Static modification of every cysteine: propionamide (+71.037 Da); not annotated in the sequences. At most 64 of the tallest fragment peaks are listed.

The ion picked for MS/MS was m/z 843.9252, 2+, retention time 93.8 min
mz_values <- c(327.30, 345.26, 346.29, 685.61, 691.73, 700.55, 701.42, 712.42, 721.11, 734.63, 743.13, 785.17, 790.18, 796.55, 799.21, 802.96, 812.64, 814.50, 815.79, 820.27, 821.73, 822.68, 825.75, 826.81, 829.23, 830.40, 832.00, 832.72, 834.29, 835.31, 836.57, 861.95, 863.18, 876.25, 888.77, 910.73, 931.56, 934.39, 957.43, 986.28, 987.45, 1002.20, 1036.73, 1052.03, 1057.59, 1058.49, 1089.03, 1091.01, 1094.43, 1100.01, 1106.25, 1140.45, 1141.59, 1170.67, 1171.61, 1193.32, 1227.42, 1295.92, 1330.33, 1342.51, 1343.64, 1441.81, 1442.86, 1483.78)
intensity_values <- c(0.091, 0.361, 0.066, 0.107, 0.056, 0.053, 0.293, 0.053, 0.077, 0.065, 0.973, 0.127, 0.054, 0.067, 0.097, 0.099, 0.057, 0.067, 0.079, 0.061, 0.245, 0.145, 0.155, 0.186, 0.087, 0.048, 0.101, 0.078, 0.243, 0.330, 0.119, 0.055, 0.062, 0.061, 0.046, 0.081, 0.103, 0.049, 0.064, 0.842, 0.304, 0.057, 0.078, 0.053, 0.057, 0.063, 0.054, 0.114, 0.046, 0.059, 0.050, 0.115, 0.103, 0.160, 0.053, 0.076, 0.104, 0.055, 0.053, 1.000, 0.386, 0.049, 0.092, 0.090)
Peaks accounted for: y3 at 345.26, y7 at 701.42, y13++ at 743.13, b6 at 685.61, b8 at 986.28, b9 at 1057.59, b10 at 1170.67, b11 at 1227.42, b12 at 1342.51, y3-H2O at 327.30, parent-H2O++ at 835.31, b8 M+1 at 987.45, b10 M+1 at 1171.61, b12 M+1 at 1343.64
Proposed sequence: SDINRVWDALGDPTK (99%)
Modifications: none; Molecular formula: C73H115N21O25; Mass error: -0.9 ppm; Explained intensity: 55%; Precursor neutral mass: 1685.836 Da; Residues the ladder does not order: S1-D2, I3-V6, W7-D8, P13-K15

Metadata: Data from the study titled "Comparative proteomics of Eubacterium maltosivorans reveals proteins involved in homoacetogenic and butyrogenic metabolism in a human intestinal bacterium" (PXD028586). The sample derives from Eubacterium maltosivorans. Eubacterium maltosivorans, a human intestinal acetogen, was grown on lactate plus acetate, on H2/CO2, or on glucose to find proteins involved in lactate use and in the Wood-Ljungdahl pathway. Cell proteomes from each growth condition (three biological replicates each) were compared. The digestion used trypsin. Run on LTQ Orbitrap, fragmented with CID. Expect fragment mass errors of up to 0.5 m/z.